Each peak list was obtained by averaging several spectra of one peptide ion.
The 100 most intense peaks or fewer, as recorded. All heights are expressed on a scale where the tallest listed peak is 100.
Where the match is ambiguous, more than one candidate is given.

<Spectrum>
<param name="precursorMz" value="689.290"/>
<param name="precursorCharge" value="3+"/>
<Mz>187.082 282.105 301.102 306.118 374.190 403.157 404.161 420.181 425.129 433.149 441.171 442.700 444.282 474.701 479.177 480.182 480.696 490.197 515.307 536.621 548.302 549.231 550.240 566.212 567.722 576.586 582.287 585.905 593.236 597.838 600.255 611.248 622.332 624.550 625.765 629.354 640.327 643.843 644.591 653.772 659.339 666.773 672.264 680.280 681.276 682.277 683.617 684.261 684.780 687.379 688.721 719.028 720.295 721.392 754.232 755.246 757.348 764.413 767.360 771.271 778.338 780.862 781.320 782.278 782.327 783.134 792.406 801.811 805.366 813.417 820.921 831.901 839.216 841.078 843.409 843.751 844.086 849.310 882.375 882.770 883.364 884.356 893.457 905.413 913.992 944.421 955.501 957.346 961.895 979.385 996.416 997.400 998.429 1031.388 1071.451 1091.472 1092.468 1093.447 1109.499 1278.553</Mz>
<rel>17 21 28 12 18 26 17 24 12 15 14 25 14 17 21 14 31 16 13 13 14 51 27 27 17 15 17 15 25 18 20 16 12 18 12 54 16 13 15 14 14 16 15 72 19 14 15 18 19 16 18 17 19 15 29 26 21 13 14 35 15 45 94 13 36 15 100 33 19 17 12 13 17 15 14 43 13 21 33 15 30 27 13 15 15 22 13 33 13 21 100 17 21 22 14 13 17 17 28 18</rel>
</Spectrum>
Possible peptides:
1. QGDFYC[Carbamidomethyl]WLNTTMMENR | almost certain
Mods: carbamidomethylation on C6; Calculated mass: 2064.8492 Da; Explained intensity: 34%; Order taken from the database: Q1-D3, F4-Y5, M13-R16
Peak assignments:
| m/z | ion |
|---|---|
| 490.197 | y8-NH3++ |
| 549.231 | y4 |
| 550.240 | y4 13C |
| 593.236 | b5-H2O |
| 611.248 | b5 |
| 680.280 | y5 |
| 681.276 | y5 13C |
| 682.277 | y5 13C2 |
| 683.617 | precursor-NH3+++ |
| 754.232 | b6-NH3 |
| 755.246 | b6-NH3 13C |
| 771.271 | b6 |
| 781.320 | y6 |
| 782.327 | y6 13C |
| 882.375 | y7 |
| 883.364 | y13++ |
| 957.346 | b7 |
| 979.385 | y8-NH3 |
| 996.416 | y8 |
| 1091.472 | y9-H2O |
| 1092.468 | y9-NH3 |
| 1109.499 | y9 |
| 1278.553 | y10-NH3 |

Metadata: Organism(s): Zea mays. Fragmentation mode: CID.